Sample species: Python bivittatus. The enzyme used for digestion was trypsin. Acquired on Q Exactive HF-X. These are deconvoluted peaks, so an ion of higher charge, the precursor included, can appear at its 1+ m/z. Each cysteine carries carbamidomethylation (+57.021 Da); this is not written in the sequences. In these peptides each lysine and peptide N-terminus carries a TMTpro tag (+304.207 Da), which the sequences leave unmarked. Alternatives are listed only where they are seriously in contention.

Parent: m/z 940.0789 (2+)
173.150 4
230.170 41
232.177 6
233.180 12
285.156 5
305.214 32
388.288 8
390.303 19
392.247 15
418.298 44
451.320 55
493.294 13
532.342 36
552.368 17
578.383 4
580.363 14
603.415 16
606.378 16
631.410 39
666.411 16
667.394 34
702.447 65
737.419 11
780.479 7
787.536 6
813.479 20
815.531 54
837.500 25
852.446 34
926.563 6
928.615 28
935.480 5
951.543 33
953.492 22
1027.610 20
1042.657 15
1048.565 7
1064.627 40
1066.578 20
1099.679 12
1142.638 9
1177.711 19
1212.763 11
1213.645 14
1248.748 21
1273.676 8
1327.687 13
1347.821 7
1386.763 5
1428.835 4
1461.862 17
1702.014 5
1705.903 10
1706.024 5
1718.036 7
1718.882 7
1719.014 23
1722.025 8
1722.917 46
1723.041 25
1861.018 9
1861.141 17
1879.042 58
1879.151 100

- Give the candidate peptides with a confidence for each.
  INVAILNGLSEK (confident)

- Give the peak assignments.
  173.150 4 unassigned
230.170 41 unassigned
232.177 6 unassigned
233.180 12 unassigned
285.156 5 NVA internal
305.214 32 whole tag
388.288 8 unassigned
390.303 19 a1
392.247 15 unassigned
418.298 44 b1
451.320 55 y1
493.294 13 unassigned
532.342 36 b2
552.368 17 unassigned
578.383 4 unassigned
580.363 14 y2
603.415 16 a3
606.378 16 unassigned
631.410 39 b3
666.411 16 unassigned
667.394 34 y3
702.447 65 b4
737.419 11 unassigned
780.479 7 y4
787.536 6 a5
813.479 20 unassigned
815.531 54 b5
837.500 25 y5
852.446 34 unassigned
926.563 6 unassigned
928.615 28 b6
935.480 5 unassigned
951.543 33 y6
953.492 22 unassigned
1027.610 20 unassigned
1042.657 15 b7
1048.565 7 unassigned
1064.627 40 y7
1066.578 20 unassigned
1099.679 12 b8
1142.638 9 unassigned
1177.711 19 y8
1212.763 11 b9
1213.645 14 unassigned
1248.748 21 y9
1273.676 8 unassigned
1327.687 13 unassigned
1347.821 7 y10
1386.763 5 unassigned
1428.835 4 b11
1461.862 17 y11
1702.014 5 unassigned
1705.903 10 unassigned
1706.024 5 unassigned
1718.036 7 unassigned
1718.882 7 unassigned
1719.014 23 unassigned
1722.025 8 unassigned
1722.917 46 unassigned
1723.041 25 unassigned
1861.018 9 unassigned
1861.141 17 unassigned
1879.042 58 unassigned
1879.151 100 precursor